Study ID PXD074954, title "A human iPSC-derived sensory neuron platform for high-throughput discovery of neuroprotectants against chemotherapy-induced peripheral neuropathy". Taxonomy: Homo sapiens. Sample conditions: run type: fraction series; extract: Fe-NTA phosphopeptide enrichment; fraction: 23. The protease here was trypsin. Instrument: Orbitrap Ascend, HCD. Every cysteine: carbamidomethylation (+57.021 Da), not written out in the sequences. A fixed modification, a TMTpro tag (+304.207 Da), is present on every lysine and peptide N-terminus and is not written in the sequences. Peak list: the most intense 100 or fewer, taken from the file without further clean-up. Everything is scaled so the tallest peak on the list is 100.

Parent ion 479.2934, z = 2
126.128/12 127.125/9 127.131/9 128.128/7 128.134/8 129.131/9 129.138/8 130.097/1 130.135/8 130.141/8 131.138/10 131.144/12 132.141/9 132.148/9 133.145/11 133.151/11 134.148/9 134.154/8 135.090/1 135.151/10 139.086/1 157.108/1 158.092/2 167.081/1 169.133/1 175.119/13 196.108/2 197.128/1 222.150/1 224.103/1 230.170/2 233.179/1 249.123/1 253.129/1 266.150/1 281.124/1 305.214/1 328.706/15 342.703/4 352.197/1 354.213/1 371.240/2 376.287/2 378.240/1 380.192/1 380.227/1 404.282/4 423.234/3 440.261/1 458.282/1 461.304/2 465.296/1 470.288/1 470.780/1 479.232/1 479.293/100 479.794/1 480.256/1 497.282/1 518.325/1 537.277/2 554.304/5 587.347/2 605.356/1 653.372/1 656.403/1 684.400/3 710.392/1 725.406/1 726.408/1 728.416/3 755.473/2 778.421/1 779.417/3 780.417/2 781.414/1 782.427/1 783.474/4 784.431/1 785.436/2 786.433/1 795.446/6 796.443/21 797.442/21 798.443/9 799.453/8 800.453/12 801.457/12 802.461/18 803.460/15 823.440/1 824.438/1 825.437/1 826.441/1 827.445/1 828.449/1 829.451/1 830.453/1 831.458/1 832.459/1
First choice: VGGS(-h2o)PVR [fairly confident, 90%]
Chemical formula: C36[13C]7H73N11[15N]2O11
Precursor mass error: -0.6 ppm
Explained intensity: 63%
Organism: Homo sapiens
Neutral mass: 956.572 Da
Order not shown by the fragments: none
Peak annotations:
* 175.119 = y1+
* 371.240 = y3+
* 440.261 = y4+
* 497.282 = y5+
* 554.304 = y6+
* 404.282 = b1+
* 461.304 = b2+
* 518.325 = b3+
* 587.347 = b4+
* 684.400 = b5+
* 783.474 = b6+
* 157.108 = y1-H2O+
* 158.092 = y1-NH3+
* 354.213 = y3-NH3+
* 423.234 = y4-NH3+
* 537.277 = y6-NH3+
* 376.287 = a1+
* 656.403 = a5+
* 755.473 = a6+
* 470.288 = parent-H2O++
* 470.780 = parent-NH3++
* 479.293 = parent++
* 224.103 = internal GS(-h2o)P
* 266.150 = internal S(-h2o)PV
* 281.124 = internal GGS(-h2o)P
* 305.214 = cleaved tag
* 126.128 = reporter
* 127.125 = reporter
* 127.131 = reporter
* 128.128 = reporter
* 128.134 = reporter
* 129.131 = reporter
* 129.138 = reporter
* 130.135 = reporter
* 130.141 = reporter
* 131.138 = reporter
* 131.144 = reporter
* 132.141 = reporter
* 132.148 = reporter
* 133.145 = reporter
* 133.151 = reporter
* 134.148 = reporter
* 134.154 = reporter
* 135.151 = reporter
* 479.794 = parent++ iso1